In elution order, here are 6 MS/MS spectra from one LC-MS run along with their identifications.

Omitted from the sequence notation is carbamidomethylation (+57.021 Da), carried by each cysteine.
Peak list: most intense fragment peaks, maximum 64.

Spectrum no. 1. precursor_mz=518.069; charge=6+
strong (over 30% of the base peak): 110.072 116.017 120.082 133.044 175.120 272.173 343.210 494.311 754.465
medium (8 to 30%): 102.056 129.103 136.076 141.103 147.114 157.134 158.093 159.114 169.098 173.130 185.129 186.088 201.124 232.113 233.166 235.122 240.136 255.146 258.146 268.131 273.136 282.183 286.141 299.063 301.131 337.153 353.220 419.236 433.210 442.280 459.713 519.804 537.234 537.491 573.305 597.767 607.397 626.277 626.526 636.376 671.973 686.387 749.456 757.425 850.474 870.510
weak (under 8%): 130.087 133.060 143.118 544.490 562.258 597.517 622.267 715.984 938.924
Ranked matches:
* HYKEDCIEEFFHLQHCVNDCVAPR, 90%
Mods: only the fixed ones
Chemical formula: C134H195N39O41S3
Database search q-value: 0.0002
Observed mass: 3102.370 Da
Peak labels: immonium H = 110.072, y2 = 272.173, y3 = 343.210, y1 = 175.120, immonium C(cam) = 133.044, immonium F = 120.082, AP internal = 169.098, y2-NH3 = 255.146, y4 = 442.280, AP-CO internal = 141.103, immonium Y = 136.076, b2 = 301.131, KE-H2O internal = 240.136, a2 = 273.136, KE internal = 258.146, y9-NH3²⁺ = 537.234, y1-NH3 = 158.093, immonium E = 102.056, b5²⁺ = 337.153, b15³⁺ = 671.973, b14²⁺ = 938.924

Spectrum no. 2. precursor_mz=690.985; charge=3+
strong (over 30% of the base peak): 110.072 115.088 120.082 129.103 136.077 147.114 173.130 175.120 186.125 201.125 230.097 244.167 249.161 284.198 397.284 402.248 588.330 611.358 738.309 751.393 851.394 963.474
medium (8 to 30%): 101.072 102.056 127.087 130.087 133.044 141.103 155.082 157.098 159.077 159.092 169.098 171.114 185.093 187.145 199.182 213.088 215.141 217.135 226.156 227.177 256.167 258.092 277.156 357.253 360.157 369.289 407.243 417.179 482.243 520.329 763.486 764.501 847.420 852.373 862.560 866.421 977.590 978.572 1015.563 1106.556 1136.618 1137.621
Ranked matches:
* DLQDHEIPCPDYWGGIR, 99%
Mods: only the fixed ones
Chemical formula: C91H131N25O29S
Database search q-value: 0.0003
Observed mass: 2069.933 Da
Peak labels: immonium Y = 136.077, y8 = 963.474, b7 = 851.394, b6 = 738.309, immonium H = 110.072, y6 = 751.393, y4 = 402.248, a2 = 201.125, y5 = 588.330, y1 = 175.120, immonium Q = 101.072, immonium E = 102.056, y7 = 866.421, immonium C(cam) = 133.044, immonium W = 159.092, y8²⁺ = 482.243
Probably co-isolated: TGPFDVGVHLLPK, 2+, precursor 690.39. Ions: y1 = 147.114, b2 = 159.077, y2 = 244.167, y3 = 357.253, y7 = 763.486, y8 = 862.560, y9 = 977.590, b11 = 1136.618

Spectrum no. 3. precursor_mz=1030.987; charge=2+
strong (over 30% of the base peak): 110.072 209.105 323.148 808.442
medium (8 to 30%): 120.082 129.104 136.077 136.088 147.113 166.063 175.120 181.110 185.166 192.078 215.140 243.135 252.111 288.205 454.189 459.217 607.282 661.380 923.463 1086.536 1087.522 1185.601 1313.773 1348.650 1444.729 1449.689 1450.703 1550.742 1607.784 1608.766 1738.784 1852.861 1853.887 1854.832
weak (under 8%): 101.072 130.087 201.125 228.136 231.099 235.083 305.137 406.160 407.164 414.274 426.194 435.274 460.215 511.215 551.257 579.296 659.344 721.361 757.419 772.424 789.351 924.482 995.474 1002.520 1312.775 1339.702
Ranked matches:
* AHNMGTTYVYDFPELFR, 99%
Mods: none
Chemical formula: C95H133N23O27S
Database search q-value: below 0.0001
Observed mass: 2059.959 Da
Peak labels: b2 = 209.105, b3 = 323.148, y6 = 808.442, immonium H = 110.072, a2 = 181.110, y13 = 1607.784, immonium F = 120.082, immonium Y = 136.077, y15 = 1852.861, y1 = 175.120, y8 = 1086.536, y9 = 1185.601, y11 isotope = 1450.703, y5 = 661.380, y10 = 1348.650, HN internal = 252.111, EL internal = 243.135, y11 = 1449.689, y12 = 1550.742, b4 = 454.189, y7 = 923.463, EL-CO internal = 215.140, b5 = 511.215, a4 = 426.194, y3 = 435.274, b3-H2O = 305.137, y16²⁺ = 995.474

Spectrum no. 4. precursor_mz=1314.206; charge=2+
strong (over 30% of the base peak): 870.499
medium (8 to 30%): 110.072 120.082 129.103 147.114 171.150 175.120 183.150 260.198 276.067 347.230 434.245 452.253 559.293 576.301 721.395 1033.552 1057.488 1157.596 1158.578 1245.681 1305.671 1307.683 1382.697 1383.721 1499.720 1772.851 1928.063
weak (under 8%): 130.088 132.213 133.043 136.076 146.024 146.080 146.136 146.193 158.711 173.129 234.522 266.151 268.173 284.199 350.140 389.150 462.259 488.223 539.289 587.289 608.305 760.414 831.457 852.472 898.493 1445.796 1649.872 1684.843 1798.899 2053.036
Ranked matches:
* VVCDLIEATRPQPGLFAALNDSIK, 90%
Mods: only the fixed ones
Chemical formula: C116H191N31O36S
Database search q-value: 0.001
Observed mass: 2626.397 Da
Peak labels: b10 = 1157.596, y1 = 147.114, y3 = 347.230, y1-H2O = 129.103, b12 = 1382.697, y5 = 576.301, a2 = 171.150, immonium F = 120.082, y2 = 260.198, a5 = 559.293, y12 = 1245.681, prec-NH3²⁺ = 1305.671, b5 = 587.289, y7 = 760.414, b15 = 1649.872, y4 = 462.259, immonium C(cam) = 133.043, y1-NH3 = 130.088, y8 = 831.457, CDL internal = 389.150

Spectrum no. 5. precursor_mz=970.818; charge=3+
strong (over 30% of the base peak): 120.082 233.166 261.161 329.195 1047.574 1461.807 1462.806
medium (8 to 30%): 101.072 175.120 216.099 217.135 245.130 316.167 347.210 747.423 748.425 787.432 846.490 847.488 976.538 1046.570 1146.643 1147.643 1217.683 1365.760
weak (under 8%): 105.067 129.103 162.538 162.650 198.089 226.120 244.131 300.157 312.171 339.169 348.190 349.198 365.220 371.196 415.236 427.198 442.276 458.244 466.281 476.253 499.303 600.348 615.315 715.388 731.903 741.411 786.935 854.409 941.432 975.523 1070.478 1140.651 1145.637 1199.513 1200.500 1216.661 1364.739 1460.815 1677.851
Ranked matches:
* DKIEAALSDALQTLEIEESSADDYRK, 90%
Mods: none
Chemical formula: C123H200N32O49
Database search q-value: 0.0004
Observed mass: 2909.432 Da
Peak labels: immonium Q = 101.072, y3 = 466.281, y1-H2O = 129.103, y10 = 1199.513, b2-H2O = 226.120, b2 = 244.131, y8 = 941.432, y9 = 1070.478, b7 = 741.411, y7 = 854.409

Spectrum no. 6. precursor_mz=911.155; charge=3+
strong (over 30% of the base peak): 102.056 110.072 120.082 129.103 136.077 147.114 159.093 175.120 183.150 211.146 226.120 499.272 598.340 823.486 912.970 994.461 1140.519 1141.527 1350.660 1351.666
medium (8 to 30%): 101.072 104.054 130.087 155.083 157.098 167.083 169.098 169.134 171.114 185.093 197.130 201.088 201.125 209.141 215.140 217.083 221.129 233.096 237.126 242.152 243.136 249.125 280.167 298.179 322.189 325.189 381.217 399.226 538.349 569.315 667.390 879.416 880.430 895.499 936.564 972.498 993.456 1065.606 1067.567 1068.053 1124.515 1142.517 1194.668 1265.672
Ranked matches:
* TFIHVPSLIEAEEAEEIGVEHLLR, 99%
Mods: none
Chemical formula: C123H195N31O39
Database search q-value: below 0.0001
Observed mass: 2730.443 Da
Peak labels: immonium F = 120.082, y7 = 823.486, immonium H = 110.072, b5 = 598.340, b4 = 499.272, y1 = 175.120, immonium E = 102.056, y9 = 1065.606, y10 = 1194.668, y4 = 538.349, PSL internal = 298.179, y8 = 936.564, y11 = 1265.672, a2 = 221.129, PSL-H2O internal = 280.167, EIGV internal = 399.226, y5 = 667.390, y5-H2O²⁺ = 325.189, b2 = 249.125, b10²⁺ = 569.315, y19²⁺ = 1067.567, b8 = 895.499

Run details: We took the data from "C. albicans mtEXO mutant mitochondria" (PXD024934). Organism(s): Candida albicans. Conditions of this sample: material: isolated mitochondria; extract: FASP trypsin digest. Digestion of the proteins employed trypsin. Which instrument and fragmentation? LTQ Orbitrap Elite and HCD.